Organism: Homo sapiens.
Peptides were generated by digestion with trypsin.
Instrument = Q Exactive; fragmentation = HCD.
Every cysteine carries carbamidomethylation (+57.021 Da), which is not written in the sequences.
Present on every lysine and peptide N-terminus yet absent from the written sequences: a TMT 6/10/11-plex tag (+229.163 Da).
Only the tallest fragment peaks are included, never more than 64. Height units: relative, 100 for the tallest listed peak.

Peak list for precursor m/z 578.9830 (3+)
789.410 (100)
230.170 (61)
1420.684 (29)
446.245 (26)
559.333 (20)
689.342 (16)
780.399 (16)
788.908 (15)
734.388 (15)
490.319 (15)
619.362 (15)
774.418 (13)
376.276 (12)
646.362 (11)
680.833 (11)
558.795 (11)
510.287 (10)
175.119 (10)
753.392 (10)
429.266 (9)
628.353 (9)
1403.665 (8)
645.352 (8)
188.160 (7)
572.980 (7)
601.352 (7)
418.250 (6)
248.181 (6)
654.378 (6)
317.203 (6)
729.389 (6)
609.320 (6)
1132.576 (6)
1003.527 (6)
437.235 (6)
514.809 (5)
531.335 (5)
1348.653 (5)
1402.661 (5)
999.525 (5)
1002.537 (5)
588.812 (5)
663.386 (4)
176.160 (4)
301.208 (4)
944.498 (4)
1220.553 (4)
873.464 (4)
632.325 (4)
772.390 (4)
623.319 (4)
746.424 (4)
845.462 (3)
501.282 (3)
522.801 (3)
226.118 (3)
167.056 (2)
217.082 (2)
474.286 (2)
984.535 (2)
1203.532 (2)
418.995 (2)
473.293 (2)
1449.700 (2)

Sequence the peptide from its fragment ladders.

Precursor neutral mass is 1733.927 Da (m/z 578.9830, charge state 3+).

Reading the y ions from the C-terminus, with water plus a proton (19.018) as the start:
y1 376.276: +357.258 = K(+229.16)
y2 490.319: +114.043 = N
y3 619.362: +129.043 = E
y4 734.388: +115.026 = D
Delta (MH+ - last y): 1000.55 = an unassigned stretch

b-ion series, N-terminus onward, starting at 1.007 (a proton):
b1 317.203: +316.196 = S with the terminal +229.16
b2 446.245: +129.042 = E
b3 559.333: +113.088 = L/I
b4 646.362: +87.029 = S
b5 774.418: +128.056 = Q
b6 845.462: +71.044 = A

The complement of y 734.388 lies 156.09 from b 845.462: R

The peptide assignment is SELSQARDENK, for which the calculated mass is 1733.931 Da. Caveat: nothing in these steps tells L from I.

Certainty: 0.99
Identified fragments:
- y1 +K, 376.276
- y2 +N, 490.319
- y3 +E, 619.362
- y4 +D, 734.388
- y8++, 588.812
- y9++ +L, 645.352
- b1 +S, 317.203
- b2 +E, 446.245
- b3 +L, 559.333
- b4 +S, 646.362
- b5 +Q, 774.418
- b6 +A, 845.462
- b7++ +R, 501.282
- b8++ +D, 558.795
- b9++ +E, 623.319
- y2-NH3, 473.293
- y3-H2O, 601.352
- y5-NH3, 873.464
- y5-NH3++, 437.235
- y6-NH3, 944.498
- b4-H2O, 628.353
- b7-NH3, 984.535
- a2, 418.250
- a3, 531.335
- a5, 746.424
- p-H2O+++, 572.980
- tag ion, 230.170